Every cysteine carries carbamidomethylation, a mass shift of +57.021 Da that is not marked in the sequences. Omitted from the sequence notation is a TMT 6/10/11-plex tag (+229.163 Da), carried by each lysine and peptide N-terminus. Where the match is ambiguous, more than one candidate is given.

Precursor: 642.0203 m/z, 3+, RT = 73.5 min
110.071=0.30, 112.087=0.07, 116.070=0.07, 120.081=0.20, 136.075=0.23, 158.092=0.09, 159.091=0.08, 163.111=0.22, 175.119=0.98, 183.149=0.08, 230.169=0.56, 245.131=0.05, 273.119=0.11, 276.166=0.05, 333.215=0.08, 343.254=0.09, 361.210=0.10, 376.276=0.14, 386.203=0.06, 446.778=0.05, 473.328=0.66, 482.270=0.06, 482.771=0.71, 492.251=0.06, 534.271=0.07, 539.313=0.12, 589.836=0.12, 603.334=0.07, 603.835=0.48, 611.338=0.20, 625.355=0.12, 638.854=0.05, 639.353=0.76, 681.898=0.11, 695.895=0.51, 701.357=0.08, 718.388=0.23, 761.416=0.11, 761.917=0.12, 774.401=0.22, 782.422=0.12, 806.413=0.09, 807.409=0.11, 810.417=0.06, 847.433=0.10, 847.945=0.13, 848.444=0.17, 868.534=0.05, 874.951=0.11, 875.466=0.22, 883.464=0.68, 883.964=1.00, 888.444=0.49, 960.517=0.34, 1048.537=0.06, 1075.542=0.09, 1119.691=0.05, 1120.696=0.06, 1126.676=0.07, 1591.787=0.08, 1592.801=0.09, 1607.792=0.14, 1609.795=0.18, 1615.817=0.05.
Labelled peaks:
| m/z | ion |
|---|---|
| 112.087 | immonium R-NH3 |
| 158.092 | y1-NH3 |
| 175.119 | y1 |
| 230.169 | intact tag |
| 245.131 | internal LM |
| 273.119 | y2-NH3 |
| 333.215 | a1 |
| 361.210 | b1 |
| 386.203 | y3-NH3 |
| 482.771 | b4²⁺ |
| 492.251 | b2 |
| 534.271 | y4 |
| 539.313 | b5²⁺ |
| 603.835 | b6²⁺ |
| 639.353 | b7²⁺ |
| 695.895 | b8²⁺ |
| 718.388 | y6 |
| 761.416 | b9²⁺ |
| 761.917 | b9²⁺ 13C |
| 782.422 | y11²⁺ |
| 847.433 | y7 |
| 875.466 | b11²⁺ |
| 960.517 | y8 |
| 1075.542 | y9 |
Sequence: MMKDLEALMLDR 99%
Formula: C77[13C]8H148N18[15N]2O23S3; Explained intensity: 47%; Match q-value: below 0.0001; Residues whose order the peaks leave open: L10-D11

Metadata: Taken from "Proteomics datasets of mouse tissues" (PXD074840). Species of origin: Mus musculus. The sample: strain: C57BL/6N; sex: male and female mixed in TMT set. Proteins were subjected to digestion with trypsin. Spectra from Orbitrap Exploris 240, fragmentation method HCD.